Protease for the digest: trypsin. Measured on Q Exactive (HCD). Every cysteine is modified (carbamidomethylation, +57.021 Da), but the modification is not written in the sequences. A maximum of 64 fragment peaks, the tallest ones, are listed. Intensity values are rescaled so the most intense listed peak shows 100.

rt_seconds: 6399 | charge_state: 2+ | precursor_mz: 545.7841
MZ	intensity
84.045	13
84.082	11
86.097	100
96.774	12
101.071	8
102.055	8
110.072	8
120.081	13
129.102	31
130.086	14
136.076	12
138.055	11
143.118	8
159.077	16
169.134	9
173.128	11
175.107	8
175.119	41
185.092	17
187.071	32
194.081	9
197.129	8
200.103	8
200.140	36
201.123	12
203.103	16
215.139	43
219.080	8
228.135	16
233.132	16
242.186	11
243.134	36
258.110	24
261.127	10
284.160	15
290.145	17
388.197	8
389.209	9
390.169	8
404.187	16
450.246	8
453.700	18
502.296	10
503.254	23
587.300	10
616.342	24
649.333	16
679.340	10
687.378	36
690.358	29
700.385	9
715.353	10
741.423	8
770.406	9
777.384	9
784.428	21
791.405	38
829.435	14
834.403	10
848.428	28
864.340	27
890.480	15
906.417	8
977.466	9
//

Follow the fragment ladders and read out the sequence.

At charge 2+, a precursor m/z of 545.7841 gives a neutral mass of 1089.554 Da.

y series, read from the C-terminus, beginning at water plus a proton (19.018):
y1 175.119: +156.101 = R
y2 290.145: +115.026 = D
y3 389.209: +99.064 = V
y4 502.296: +113.087 = L/I
y5 649.333: +147.037 = M(+15.99)
y6 777.384: +128.051 = Q
y7 848.428: +71.044 = A
y8 977.466: +129.038 = E
Beyond the last y ion, up to the whole peptide (MH+): 113.09 = L/I

The peptide in the match is LEAQM[Oxidation]LVDR, at 1089.549 Da by calculation. Note that the steps do not separate L from I.

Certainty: 99%
Ions assigned:
Imm-E-H2O	84.045
Imm-L/I	86.097
Imm-Q	101.071
Imm-E	102.055
y1	175.119
a2	215.139
b2	243.134
y2	290.145
y3	389.209
y4	502.296
y5	649.333
y6	777.384
y7-CH4SO	784.428
y7	848.428
y8	977.466